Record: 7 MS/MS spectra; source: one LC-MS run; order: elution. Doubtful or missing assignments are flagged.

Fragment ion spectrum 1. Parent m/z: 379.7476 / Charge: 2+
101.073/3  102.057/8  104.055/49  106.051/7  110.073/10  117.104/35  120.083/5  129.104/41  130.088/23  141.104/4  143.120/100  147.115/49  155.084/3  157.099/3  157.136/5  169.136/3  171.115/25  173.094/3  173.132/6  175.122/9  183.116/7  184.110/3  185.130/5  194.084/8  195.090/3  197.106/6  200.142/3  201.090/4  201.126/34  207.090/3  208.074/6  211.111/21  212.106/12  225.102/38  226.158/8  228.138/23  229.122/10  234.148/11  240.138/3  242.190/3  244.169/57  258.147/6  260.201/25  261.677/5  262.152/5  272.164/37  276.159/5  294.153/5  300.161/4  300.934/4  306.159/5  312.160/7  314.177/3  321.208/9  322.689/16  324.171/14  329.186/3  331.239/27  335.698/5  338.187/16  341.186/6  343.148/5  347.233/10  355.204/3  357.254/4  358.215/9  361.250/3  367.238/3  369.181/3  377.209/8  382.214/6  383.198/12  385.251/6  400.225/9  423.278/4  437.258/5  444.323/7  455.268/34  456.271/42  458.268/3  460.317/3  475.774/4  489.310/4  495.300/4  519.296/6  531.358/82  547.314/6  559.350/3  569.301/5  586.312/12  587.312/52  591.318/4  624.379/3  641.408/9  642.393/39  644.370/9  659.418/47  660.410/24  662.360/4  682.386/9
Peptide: VQSIALK 98%
Elemental formula: C34H63N9O10
Monoisotopic mass: 757.4698 Da
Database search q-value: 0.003
Protein: DNA topoisomerase 1 (topA, A0A1D2KVS2)
Annotation:
imm(Q) 101.073
y1-H2O 129.104
y1-NH3 130.088
y1 147.115
a2 200.142
b2-NH3 211.111
b2 228.138
y2-H2O 242.190
y2 260.201
SIA internal 272.164
y6-H2O 2+ 321.208
QSI internal 329.186
y3 331.239
SIAL internal 385.251
QSIA internal 400.225
y4 444.323
y5 531.358
y6-H2O 641.408
y6-NH3 642.393
y6 659.418

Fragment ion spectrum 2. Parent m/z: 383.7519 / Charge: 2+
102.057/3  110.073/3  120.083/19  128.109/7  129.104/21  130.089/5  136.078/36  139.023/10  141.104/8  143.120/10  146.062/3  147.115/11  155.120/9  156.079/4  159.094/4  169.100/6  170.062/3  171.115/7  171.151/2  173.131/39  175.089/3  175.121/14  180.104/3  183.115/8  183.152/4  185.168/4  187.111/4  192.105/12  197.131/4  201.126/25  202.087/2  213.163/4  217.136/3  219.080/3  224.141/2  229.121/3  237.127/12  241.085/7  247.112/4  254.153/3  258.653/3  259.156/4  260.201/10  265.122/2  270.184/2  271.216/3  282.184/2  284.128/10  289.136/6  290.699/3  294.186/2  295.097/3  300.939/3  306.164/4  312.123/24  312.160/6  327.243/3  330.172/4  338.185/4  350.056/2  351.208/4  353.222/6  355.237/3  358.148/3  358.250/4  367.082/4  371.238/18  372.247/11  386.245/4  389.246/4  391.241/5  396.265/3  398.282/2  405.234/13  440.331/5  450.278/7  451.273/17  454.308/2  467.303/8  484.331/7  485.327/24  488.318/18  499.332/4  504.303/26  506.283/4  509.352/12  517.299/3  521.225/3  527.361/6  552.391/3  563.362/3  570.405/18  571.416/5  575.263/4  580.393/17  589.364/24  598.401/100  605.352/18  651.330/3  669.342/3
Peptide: unidentified

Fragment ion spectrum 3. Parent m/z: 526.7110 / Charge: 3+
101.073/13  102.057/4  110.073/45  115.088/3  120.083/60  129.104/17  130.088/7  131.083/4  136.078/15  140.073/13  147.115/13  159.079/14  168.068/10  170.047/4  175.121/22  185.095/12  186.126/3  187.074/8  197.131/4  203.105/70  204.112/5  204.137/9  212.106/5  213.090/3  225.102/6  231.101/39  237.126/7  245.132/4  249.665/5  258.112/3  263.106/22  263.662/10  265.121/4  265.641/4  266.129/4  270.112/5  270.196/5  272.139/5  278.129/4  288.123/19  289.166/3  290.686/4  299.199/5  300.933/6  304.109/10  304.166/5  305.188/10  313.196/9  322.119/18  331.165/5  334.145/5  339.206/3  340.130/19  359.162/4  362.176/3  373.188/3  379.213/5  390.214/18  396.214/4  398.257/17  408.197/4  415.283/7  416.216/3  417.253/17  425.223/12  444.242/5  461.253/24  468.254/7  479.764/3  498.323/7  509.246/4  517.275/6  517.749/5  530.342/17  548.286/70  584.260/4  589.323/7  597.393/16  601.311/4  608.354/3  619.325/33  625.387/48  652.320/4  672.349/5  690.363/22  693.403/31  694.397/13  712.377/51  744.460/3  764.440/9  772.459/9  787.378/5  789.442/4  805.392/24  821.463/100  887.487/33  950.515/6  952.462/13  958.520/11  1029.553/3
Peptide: no confident match

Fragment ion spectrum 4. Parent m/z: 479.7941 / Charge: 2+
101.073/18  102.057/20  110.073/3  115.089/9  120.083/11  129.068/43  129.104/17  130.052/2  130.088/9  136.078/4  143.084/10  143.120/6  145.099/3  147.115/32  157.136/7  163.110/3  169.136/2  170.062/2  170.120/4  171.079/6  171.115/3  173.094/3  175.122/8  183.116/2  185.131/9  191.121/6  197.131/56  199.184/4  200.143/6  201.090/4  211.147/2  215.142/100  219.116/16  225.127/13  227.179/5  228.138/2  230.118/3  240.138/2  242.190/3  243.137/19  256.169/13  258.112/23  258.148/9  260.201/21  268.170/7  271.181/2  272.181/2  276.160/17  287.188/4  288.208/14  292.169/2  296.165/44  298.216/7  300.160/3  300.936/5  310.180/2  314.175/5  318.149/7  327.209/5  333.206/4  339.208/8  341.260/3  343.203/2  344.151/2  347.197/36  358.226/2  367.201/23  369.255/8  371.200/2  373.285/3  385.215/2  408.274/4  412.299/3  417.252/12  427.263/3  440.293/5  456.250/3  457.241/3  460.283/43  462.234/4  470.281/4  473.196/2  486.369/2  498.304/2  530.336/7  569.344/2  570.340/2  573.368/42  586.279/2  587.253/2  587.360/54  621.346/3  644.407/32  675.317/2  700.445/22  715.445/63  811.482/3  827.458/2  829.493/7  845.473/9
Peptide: EIAALLAEK isolated at M+1 90%
Elemental formula: C43H76N10O14
Monoisotopic mass: 956.5542 Da
Annotation:
a1 102.057
AA-CO internal 115.089
y1-H2O 129.104
y1-NH3 130.088
AA internal 143.084
y1 147.115
IA-CO internal 157.136
AE-CO internal 173.094
IA internal 185.131
LL-CO internal 199.184
AE internal 201.090
a2 215.142
b2-H2O 225.127
LL internal 227.179
b2 243.137
IAA internal 256.169
y2-H2O 258.148
y2 276.160
y5 2+ 287.188
b3-H2O 296.165
ALL internal 298.216
b3 314.175
y3 347.197
y7 2+ 358.226
b4-H2O 367.201
IAAL internal 369.255
b4 385.215
LLAE internal 427.263
y4 460.283
precursor-H2O 2+ 470.281
b5 498.304
y5 573.368
y6 644.407
y7 715.445
Apparently also in the isolation window: IEDDILIK (2+), giving y2 260.201, y3 373.285, b4 473.196, y4 486.369, b5 586.279, y7 845.473

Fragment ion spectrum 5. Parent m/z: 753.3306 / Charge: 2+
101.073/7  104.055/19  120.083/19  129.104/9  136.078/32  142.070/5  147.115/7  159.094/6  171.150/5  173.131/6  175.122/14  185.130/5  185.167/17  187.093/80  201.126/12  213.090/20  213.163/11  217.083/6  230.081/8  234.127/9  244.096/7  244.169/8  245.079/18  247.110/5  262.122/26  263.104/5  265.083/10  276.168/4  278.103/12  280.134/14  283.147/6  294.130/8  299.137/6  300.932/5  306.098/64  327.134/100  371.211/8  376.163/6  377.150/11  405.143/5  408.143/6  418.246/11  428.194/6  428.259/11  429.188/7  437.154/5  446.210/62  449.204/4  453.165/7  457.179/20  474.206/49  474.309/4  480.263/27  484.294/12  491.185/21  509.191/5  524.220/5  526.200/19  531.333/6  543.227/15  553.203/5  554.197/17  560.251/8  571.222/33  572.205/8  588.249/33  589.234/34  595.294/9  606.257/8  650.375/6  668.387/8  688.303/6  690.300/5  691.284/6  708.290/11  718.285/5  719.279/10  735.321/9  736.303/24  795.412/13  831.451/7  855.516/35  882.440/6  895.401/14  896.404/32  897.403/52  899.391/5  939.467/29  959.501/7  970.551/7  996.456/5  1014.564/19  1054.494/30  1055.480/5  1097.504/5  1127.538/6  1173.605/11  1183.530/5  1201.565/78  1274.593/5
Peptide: no confident match

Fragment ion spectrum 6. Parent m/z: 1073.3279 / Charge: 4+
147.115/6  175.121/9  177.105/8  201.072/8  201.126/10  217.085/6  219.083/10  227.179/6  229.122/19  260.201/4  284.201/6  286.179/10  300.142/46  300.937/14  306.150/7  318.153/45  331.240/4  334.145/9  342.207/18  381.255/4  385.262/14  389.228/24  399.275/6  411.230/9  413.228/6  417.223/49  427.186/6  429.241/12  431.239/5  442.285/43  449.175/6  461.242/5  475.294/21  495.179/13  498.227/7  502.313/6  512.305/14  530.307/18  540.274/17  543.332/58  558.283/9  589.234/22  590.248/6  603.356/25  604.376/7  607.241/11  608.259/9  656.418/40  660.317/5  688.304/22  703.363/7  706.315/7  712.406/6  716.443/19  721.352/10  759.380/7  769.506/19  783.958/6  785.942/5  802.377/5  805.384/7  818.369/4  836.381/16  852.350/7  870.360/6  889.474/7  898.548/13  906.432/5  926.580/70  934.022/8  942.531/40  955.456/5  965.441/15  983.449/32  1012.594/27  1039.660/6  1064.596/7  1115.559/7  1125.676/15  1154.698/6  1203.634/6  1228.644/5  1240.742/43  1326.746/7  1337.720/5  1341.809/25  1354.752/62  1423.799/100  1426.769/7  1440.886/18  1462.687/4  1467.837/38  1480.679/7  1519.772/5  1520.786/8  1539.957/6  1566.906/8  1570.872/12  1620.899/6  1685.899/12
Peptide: unidentified

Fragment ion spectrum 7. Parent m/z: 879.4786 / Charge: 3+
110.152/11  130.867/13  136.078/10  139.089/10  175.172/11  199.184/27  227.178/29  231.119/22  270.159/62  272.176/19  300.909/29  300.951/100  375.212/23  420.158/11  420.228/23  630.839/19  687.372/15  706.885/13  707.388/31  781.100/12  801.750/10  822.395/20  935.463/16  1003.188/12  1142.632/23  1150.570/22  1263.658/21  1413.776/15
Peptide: IILDPHTEVNQILSQINADFPMK 90%
Elemental formula: C118H190N30O36S
Monoisotopic mass: 2635.3680 Da
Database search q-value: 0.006
Protein: HD domain-containing protein (ywfO, A0A1D2L269)
Annotation:
a2 199.184
b2 227.178
y3 375.212
b11 2+ 630.839
b12 2+ 687.372
y7 822.395
y8 935.463
y10 1150.570
y11 1263.658

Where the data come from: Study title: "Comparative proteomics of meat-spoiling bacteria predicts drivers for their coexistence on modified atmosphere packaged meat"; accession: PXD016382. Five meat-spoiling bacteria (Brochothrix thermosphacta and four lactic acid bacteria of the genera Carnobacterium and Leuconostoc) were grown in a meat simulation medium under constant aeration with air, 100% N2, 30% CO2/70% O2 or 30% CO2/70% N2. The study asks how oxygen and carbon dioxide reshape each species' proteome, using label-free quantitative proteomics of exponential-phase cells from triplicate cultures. The sample was digested using trypsin. Setup: Q Exactive HF-X, HCD.